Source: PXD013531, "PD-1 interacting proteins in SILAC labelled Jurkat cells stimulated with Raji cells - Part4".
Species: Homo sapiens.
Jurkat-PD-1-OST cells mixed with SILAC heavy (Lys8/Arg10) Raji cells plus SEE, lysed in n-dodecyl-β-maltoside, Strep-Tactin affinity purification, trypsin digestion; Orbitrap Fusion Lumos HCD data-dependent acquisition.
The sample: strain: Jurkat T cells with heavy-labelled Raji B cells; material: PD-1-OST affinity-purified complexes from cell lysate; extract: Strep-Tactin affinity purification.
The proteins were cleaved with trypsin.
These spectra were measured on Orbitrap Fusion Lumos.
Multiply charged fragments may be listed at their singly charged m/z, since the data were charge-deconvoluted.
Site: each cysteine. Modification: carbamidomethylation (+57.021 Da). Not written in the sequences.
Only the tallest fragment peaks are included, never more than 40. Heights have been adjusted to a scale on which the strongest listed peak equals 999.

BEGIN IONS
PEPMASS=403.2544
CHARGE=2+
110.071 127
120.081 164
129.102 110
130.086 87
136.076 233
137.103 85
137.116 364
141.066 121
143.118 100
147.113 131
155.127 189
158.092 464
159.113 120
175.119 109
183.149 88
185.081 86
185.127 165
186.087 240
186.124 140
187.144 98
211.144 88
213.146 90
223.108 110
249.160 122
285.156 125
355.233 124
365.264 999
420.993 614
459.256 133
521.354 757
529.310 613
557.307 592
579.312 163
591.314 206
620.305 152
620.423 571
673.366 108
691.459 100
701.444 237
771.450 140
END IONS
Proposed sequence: NAVGVPIK[+8.0142]
Chance of being right: 99%
Other candidates: -
Modifications: a heavy SILAC label on K8
Elemental formula: C30[13C]6H64N8[15N]2O10
Precursor error: -0.8 ppm
Intensity explained: 41%
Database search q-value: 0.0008
Source protein: Intermembrane lipid transfer protein VPS13C (VPS13C, Q709C8)
Protein's organism: Homo sapiens
Measured neutral mass: 804.494 Da
Order not shown by the fragments: G4-V5, P6-I7
Ion assignments:
155.127 → y1
365.264 → y3
521.354 → y5
620.423 → y6
691.459 → y7
186.087 → b2
285.156 → b3
137.116 → y1-H2O
158.092 → a2